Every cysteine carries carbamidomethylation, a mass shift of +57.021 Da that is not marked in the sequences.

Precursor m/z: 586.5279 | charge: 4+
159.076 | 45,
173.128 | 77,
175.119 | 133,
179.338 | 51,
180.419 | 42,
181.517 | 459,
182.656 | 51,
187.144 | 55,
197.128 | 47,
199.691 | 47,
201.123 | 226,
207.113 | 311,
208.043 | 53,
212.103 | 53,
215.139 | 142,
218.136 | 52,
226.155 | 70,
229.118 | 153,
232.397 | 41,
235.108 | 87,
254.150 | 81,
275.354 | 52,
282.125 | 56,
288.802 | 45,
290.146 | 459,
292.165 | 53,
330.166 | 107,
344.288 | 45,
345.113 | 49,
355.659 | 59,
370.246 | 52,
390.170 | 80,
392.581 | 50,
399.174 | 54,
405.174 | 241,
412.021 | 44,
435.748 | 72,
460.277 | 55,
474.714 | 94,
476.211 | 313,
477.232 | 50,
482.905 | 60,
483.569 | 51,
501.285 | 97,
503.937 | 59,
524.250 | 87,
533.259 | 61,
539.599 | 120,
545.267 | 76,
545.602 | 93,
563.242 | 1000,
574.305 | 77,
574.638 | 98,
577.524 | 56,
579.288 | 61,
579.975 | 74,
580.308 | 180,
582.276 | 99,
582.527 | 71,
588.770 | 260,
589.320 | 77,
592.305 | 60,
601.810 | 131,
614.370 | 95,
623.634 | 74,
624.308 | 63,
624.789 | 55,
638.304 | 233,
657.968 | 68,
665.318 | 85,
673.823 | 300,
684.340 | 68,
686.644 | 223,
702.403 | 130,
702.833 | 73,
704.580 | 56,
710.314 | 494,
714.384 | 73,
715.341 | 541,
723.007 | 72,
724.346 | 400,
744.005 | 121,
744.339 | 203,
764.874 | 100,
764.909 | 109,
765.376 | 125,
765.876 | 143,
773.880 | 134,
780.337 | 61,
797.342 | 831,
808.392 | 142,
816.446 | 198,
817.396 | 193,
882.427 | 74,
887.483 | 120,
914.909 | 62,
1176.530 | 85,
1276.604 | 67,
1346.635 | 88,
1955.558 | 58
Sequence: YKFQEHDVEVATVSFSADDR (prob. 99%)
PTMs: none; Calculated monoisotopic mass: 2342.0815 Da; Intensity explained: 60%; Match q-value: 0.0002; Protein match: Uncharacterized protein (CHLRE_17g728650v5, A0A2K3CQT7); Position in protein: 95-114; Species: Chlamydomonas reinhardtii; Precursor neutral mass: 2342.082 Da; Order taken from the database: Y1-K2, F3-D7
Peak identities:
  159.076 int. SA
  173.128 int. TV-CO
  175.119 y1
  201.123 int. TV
  207.113 int. SF-CO
  229.118 int. VE
  235.108 int. SF
  282.125 y5^2+
  290.146 y2
  292.165 b2
  355.659 y6^2+
  390.170 y7-H2O^2+
  399.174 y7^2+
  405.174 y3
  474.714 b7^2+
  476.211 y4
  524.250 b8^2+
  545.267 b14^3+
  545.602 b14^3+ iso1
  563.242 y5
  582.276 precursor-NH3^4+
  582.527 precursor-NH3^4+ iso1
  588.770 b9^2+
  638.304 b10^2+
  673.823 b11^2+
  710.314 y6
  715.341 b12-H2O^2+
  724.346 b12^2+
  764.874 b13-H2O^2+
  765.376 b13-H2O^2+ iso1
  765.876 b13-H2O^2+ iso2
  773.880 b13^2+
  797.342 y7
  808.392 b14-H2O^2+
  817.396 b14^2+
  1176.530 b9
  1346.635 b11
Probable second peptide in the scan: KLQMLQQANLELEAK [z=3] - b3 370.246, y4 460.277, b4 501.285, y5 589.320, b5 614.370, y6 702.403, y7 816.446, y8 887.483

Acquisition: Species: Chlamydomonas reinhardtii. Deciliated cilia cross-linked in situ with 1 mM DSSO, acetone precipitated, reduced, alkylated, digested with trypsin/LysC, C18 desalted, fractionated by Superdex 30 size exclusion chromatography; Orbitrap Eclipse LC-MS with FAIMS at several compensation voltages. The sample: strain: CC-4422 (dhc1b-3, mt+); genotype: dhc1b-3 temperature-sensitive dynein-2 heavy chain mutant; material: cilia; treatment: 34 °C for 10 hours, in situ DSSO cross-linking; medium: Tris-acetate-phosphate (TAP); extract: DSSO cross-linked peptides, size exclusion chromatography fraction; fraction: SEC C4. The proteins were cleaved with trypsin. Data acquired on Orbitrap Eclipse.